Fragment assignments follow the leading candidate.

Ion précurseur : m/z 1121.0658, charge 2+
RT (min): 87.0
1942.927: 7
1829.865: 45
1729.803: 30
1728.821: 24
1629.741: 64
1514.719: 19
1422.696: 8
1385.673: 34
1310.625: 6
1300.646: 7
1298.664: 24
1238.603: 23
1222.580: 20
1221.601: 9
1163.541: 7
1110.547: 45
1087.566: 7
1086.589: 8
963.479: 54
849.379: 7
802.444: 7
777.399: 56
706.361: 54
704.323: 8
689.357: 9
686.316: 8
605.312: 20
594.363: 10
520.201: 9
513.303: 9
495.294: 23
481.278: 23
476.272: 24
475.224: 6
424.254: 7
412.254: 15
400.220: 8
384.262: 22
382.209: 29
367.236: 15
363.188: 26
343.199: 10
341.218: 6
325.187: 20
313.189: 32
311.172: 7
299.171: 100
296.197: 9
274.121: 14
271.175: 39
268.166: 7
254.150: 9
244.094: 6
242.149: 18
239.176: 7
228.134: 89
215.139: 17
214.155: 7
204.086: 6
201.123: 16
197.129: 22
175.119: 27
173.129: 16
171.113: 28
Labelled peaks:
- 171.113: b2
- 173.129: int(TV-CO)
- 197.129: int(IT-H2O)
- 201.123: int(TV)
- 215.139: int(IT)
- 228.134: b3
- 242.149: int(GAI)
- 271.175: a4
- 299.171: b4
- 341.218: int(VGAI)
- 343.199: int(GAIT)
- 363.188: y3
- 384.262: a5
- 412.254: b5
- 476.272: y4
- 495.294: b6-H2O
- 513.303: b6
- 520.201: int(DEFQ)
- 594.363: b7-H2O
- 605.312: y5
- 706.361: y6
- 777.399: y7
- 963.479: y8
- 1110.547: y9
- 1238.603: y10
- 1385.673: y11
- 1514.719: y12
- 1629.741: y13
- 1728.821: y14
- 1829.865: y15
- 1942.927: y16
Putative peptide: AVGAITVDEFQFWATELSEK
Reliability: high
Chemical formula: C103H153N23O33
Theoretical neutral mass: 2240.1001 Da
Error: +7.6 ppm
Cleavages seen: 16 of 19
Taxon: Dreissena polymorpha
Measured neutral mass: 2240.117 Da

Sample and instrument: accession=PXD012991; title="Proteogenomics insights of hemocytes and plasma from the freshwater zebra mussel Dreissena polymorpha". This one is from Dreissena polymorpha. The enzyme used for digestion was trypsin. The mass spectrometer was Q Exactive.